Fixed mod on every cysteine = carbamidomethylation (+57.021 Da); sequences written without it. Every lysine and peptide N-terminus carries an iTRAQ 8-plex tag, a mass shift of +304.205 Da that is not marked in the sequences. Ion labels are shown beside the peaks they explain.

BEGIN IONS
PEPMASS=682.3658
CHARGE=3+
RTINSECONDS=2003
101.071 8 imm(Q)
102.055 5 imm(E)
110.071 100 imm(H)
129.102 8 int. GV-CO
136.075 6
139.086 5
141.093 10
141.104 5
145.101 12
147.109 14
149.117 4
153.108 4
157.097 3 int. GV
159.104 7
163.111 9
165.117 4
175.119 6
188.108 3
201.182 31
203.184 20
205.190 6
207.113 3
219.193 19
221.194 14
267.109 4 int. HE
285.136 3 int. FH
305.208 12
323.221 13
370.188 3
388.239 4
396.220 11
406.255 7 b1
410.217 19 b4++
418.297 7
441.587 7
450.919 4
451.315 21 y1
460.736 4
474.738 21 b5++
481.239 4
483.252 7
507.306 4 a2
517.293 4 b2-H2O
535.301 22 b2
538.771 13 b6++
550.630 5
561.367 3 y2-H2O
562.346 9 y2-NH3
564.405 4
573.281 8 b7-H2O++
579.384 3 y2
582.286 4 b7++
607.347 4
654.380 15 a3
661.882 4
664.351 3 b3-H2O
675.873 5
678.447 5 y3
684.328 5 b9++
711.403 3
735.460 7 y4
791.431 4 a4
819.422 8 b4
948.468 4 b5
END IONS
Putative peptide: TEFHEQSFGVQK
Chance of being right: 0.99
Chemical formula: C78[13C]14H141N23[15N]2O27 | Calculated monoisotopic mass: 2044.0839 Da | Matched intensity: 53% | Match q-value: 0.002 | Measured neutral mass: 2044.076 Da | Order not shown by the fragments: F3-H4

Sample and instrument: Organism: Capra hircus. Sample conditions: strain: Anhui white goat; material: ovary; itraq mix: prepubertal and pubertal ovaries. Proteins were proteolysed with trypsin. These spectra were measured on Q Exactive HF.